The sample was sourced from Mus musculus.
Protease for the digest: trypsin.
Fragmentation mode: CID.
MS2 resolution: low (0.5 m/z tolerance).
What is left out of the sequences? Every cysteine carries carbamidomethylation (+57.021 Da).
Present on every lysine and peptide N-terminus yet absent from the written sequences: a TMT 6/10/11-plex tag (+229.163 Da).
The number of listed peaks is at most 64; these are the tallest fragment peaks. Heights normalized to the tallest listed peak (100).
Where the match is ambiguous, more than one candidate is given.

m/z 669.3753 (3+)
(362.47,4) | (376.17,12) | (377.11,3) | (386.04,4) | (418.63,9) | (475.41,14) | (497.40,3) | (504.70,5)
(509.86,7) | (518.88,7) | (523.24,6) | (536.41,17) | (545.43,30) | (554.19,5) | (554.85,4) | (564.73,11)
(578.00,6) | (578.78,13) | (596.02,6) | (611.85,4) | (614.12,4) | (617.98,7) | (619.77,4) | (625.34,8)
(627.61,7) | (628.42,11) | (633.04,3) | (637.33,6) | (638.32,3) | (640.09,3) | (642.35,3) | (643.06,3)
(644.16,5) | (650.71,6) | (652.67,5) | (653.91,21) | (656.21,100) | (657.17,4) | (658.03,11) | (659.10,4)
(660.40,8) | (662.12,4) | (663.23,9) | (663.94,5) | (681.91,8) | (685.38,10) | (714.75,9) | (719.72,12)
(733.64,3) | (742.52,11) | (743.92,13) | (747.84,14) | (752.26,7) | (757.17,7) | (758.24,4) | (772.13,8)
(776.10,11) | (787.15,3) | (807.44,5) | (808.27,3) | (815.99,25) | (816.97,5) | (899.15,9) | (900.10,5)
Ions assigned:
  376.17 y1
  377.11 y1 M+1
  475.41 b7^2
  545.43 b9-H2O^2
  637.33 y3
  638.32 y3 M+1
  685.38 b11^2
  742.52 b12^2
  815.99 b13^2
Peptide candidates:
  GGHEIILSAFDNFK - 0.99
Modifications: only the fixed ones
Elemental formula: C87[13C]8H146N20[15N]2O25
Error: +0.1 ppm
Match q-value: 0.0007
From protein: Formin-like protein 2 (Fmnl2, A2APV2)
Residues: 278-291
Organism: Mus musculus
Neutral mass: 2005.104 Da
Stretches of unproven order: G1-L7, S8-D11